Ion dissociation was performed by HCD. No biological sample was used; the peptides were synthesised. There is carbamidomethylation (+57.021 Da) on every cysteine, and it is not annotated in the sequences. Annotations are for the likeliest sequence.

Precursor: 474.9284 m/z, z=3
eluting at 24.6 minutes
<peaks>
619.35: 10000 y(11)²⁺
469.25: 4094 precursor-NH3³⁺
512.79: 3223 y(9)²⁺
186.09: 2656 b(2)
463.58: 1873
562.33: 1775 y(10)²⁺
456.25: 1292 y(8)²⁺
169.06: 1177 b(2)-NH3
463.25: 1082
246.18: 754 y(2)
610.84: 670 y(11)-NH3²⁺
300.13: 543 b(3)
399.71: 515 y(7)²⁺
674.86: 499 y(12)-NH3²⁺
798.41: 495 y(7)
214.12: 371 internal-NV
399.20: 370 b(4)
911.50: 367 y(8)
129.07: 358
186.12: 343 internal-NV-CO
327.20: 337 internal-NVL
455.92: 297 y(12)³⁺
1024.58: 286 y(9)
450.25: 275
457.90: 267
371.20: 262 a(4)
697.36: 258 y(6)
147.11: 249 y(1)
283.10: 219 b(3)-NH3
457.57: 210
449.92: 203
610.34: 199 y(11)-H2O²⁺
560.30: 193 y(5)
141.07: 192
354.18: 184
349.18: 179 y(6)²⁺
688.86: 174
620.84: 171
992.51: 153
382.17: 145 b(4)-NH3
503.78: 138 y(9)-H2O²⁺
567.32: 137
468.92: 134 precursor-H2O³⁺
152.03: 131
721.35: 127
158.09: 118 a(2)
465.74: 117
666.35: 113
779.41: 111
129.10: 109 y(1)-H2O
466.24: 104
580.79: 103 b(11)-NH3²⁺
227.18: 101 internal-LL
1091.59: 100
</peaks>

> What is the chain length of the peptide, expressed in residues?
It has 13 residues.

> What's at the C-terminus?
Lysine, symbol K.

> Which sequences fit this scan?
GQNVLLTHNAEVK (prob. 0.99)